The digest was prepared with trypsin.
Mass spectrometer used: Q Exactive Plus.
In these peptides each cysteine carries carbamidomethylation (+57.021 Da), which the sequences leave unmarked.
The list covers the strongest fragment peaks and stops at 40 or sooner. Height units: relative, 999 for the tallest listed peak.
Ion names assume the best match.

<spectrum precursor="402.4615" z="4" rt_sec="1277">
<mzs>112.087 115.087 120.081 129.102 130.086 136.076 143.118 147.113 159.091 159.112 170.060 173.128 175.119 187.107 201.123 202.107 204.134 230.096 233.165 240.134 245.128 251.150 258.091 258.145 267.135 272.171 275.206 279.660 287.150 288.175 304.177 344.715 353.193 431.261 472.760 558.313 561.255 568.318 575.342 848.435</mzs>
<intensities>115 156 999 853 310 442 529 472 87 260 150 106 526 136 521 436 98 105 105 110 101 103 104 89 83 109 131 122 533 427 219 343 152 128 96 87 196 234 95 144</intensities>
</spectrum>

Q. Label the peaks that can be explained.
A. 147.113 y1+ +K | 431.261 y4+ +GQV | 568.318 y5+ +H | 353.193 y6++ +H | 304.177 b2+ +FR | 561.255 b4+ +PC | 129.102 y1-H2O+ | 130.086 y1-NH3+ | 287.150 b2-NH3+ | 112.087 imm(R-NH3) | 120.081 imm(F)

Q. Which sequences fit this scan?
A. FRPCIDLHHGQVK
Conf.: near certain

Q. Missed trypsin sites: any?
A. None present.

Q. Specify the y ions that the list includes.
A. y1, y4, y5 and y6.

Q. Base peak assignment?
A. For m/z 120.081, the assignment is imm(F): the immonium ion of phenylalanine.